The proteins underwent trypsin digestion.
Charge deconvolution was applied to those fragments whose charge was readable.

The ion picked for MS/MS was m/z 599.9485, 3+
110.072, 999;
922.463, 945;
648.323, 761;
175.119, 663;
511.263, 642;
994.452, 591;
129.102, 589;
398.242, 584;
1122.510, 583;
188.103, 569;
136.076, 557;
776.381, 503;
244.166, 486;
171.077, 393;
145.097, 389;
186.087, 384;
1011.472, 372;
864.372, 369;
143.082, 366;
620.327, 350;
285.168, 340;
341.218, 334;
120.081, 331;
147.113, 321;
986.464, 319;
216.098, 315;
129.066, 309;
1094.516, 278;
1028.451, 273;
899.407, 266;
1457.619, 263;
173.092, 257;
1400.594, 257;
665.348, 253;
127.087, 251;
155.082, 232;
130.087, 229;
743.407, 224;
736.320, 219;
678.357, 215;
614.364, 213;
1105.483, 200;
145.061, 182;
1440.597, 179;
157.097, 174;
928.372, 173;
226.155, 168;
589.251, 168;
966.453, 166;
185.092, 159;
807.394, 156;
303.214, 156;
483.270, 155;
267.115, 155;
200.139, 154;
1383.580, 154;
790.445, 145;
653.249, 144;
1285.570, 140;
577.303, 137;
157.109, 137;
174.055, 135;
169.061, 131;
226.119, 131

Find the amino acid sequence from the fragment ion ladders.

The neutral mass of the precursor (m/z 599.9485, 3+) is 1796.824 Da.

The y-ion series, read from the C-terminus, with a start of 19.018 (water plus a proton):
y1 147.113: +128.095 = K
y2 244.166: +97.053 = P
y3 341.218: +97.052 = P
y4 398.242: +57.024 = G
From: last y ion; to: whole peptide (MH+); difference: 1399.59 = a stretch of undetermined residues

b ions, from the N-terminus, starting at a proton (1.007):
b2 285.168: +284.161 = a gap that may be Q + R (this step gives no order)
b4 511.263: +226.095 = a gap that may be E + P (this step gives no order)
b5 648.323: +137.060 = H
b6 776.381: +128.058 = Q
b? 994.452: +218.071 = a gap that may be A + M(+15.99), or M + S (this step gives no order)
b? 1122.510: +128.058 = Q
b? 1285.570: +163.060 = Y
b? 1400.594: +115.024 = D
b? 1457.619: +57.025 = G
Delta (MH+ - H2O - last b): 322.20 = a stretch of undetermined residues

From these steps alone: [284.161 Da][226.095 Da]HQ[218.071 Da]QYDGPPK.

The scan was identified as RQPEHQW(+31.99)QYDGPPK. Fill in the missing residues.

284.161: RQ, 284.160 by calculation
226.095: PE, 226.095 by calculation
218.071: W(+31.99), 218.069 by calculation
The whole peptide comes to 1796.823 Da, against 1796.824 measured.

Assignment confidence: 0.90
Fragment matches: 110.072 H immonium; 648.323 b5; 511.263 b4; 994.452 b7; 129.102 y1-H2O; 398.242 y4; 1122.510 b8; 136.076 Y immonium; 776.381 b6; 244.166 y2; 620.327 a5; 285.168 b2; 341.218 y3; 147.113 y1; 1094.516 a8; 1457.619 b11; 1400.594 b10; 130.087 y1-NH3; 1105.483 b8-NH3; 1440.597 b11-NH3; 226.155 y2-H2O; 966.453 a7; 483.270 a4; 1383.580 b10-NH3; 1285.570 b9